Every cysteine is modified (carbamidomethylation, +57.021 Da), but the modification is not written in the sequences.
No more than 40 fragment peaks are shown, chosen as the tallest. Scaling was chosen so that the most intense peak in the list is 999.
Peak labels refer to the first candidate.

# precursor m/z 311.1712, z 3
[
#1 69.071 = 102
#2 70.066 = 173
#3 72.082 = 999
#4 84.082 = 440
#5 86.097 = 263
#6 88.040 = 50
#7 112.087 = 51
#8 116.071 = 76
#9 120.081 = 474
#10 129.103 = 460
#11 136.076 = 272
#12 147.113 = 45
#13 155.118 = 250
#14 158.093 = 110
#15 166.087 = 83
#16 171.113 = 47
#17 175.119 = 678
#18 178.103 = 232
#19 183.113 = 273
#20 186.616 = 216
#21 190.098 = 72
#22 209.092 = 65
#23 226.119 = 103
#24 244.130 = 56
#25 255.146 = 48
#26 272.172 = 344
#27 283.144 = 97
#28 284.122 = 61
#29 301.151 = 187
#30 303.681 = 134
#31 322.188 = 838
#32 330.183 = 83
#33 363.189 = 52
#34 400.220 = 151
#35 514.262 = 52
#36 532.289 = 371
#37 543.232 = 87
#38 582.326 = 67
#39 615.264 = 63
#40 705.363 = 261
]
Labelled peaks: 175.119 = y1; 322.188 = y2; 226.119 = b2; 283.144 = b3; 158.093 = y1-17; 532.289 = y4-18; 209.092 = b2-17; 255.146 = a3; 72.082 = imm(V); 84.082 = imm(K-17); 86.097 = imm(L/I); 88.040 = imm(D); 112.087 = imm(R-17); 120.081 = imm(F)
Best match: KN(-nh3)GVDIFR
P(correct): 0.55
Could also be: none

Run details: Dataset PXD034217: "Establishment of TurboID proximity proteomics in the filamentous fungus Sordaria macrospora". The sample was taken from Sordaria macrospora. Experimental condition: material: mycelium; medium: Sordaria Westergaard's medium with 50 nM biotin and 40 mg/L arginine; time: 4 days growth; treatment: biotin boost 10 µM, 30 min; extract: biotin affinity purification (Strep-Tactin). The digestion used trypsin. The mass spectrometer was Q Exactive HF. Note that fragments of known charge are reported as if singly charged.